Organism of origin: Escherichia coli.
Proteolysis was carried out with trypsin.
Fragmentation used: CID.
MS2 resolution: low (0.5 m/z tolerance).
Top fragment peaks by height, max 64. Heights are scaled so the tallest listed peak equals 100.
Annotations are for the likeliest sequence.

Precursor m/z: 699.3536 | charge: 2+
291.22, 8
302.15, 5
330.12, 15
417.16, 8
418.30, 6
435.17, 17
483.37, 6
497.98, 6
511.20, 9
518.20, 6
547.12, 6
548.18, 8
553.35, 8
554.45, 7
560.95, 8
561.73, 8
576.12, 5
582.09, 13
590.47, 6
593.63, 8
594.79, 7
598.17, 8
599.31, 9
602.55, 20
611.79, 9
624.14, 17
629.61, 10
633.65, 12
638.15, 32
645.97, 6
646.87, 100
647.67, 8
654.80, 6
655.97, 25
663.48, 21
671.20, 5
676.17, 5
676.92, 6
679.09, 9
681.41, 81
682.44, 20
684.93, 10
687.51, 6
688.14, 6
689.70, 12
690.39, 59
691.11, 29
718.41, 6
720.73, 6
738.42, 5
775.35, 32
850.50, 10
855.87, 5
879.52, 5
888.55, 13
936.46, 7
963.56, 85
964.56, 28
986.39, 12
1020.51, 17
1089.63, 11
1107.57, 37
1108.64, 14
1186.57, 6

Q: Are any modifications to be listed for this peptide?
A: No reportable modification.

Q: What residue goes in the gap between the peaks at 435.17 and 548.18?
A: The peaks are 113.01 apart, matching leucine or isoleucine (L/I) with residue mass 113.08.

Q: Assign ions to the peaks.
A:
291.22 y3 +NAS
435.17 y5 +GS
548.18 y6 +L
986.39 y10
1186.57 y12 +SI
850.50 b8
963.56 b9 +L
1020.51 b10 +G
1107.57 b11 +S
646.87 b13^2+ +NA
417.16 y5-H2O
1089.63 b11-H2O
690.39 precursor-H2O^2+
964.56 b9 13C
1108.64 b11 13C

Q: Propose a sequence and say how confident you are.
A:
- NPSISTHLLGSNAS, probability 99%

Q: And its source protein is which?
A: Universal stress protein G (uspG, Q8XBT3), residues 115 to 128.